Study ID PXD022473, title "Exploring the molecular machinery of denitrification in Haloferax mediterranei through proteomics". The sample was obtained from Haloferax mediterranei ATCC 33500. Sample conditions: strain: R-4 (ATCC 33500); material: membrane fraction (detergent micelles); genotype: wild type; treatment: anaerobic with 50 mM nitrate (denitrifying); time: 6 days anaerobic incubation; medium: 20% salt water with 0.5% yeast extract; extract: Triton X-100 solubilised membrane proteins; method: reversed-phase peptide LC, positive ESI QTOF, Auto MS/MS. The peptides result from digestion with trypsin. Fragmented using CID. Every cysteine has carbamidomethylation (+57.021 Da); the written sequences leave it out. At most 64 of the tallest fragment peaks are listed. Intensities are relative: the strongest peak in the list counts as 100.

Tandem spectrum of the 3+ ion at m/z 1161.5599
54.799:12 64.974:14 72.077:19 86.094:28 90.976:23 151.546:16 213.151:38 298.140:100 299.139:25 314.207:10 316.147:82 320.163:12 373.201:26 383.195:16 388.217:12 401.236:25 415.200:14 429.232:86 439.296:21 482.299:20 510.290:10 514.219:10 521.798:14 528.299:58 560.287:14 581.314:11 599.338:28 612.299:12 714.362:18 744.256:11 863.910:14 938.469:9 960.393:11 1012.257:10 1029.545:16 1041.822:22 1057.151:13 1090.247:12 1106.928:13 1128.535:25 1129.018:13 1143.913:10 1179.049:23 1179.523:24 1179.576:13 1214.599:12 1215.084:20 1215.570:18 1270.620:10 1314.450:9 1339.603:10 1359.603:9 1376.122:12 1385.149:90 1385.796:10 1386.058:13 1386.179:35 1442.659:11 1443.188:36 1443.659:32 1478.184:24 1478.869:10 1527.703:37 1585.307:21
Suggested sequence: DTVIVADPMLATGSTMCAVLDHILENAGVDPEK
Conf.: good, 90%
Mods: only the fixed ones
Molecular formula: C148H244N38O52S3
Precursor error: -5.7 ppm
Explained intensity: 52%
Bonds covered: 10 of 32
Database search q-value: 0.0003
Source protein: Uracil phosphoribosyltransferase (upp, I3R8S6)
Taxon: Haloferax mediterranei
Residues the ladder does not order: D1-V3, P8-L10, G13-E25, N26-D30, P31-K33
What each peak is:
72.077,immonium V
86.094,immonium L/I
298.140,b3-H2O
314.207,TVI internal
316.147,b3
373.201,y3
401.236,a4
415.200,y8 2+
429.232,b4
510.290,b5-H2O
528.299,b5
581.314,b6-H2O
599.338,b6
714.362,b7
1128.535,y21 2+
1179.049,y22 2+
1214.599,y23 2+
1376.122,b26-NH3 2+
1385.149,y26 2+
1442.659,y27 2+
1478.184,y28 2+
1527.703,y29 2+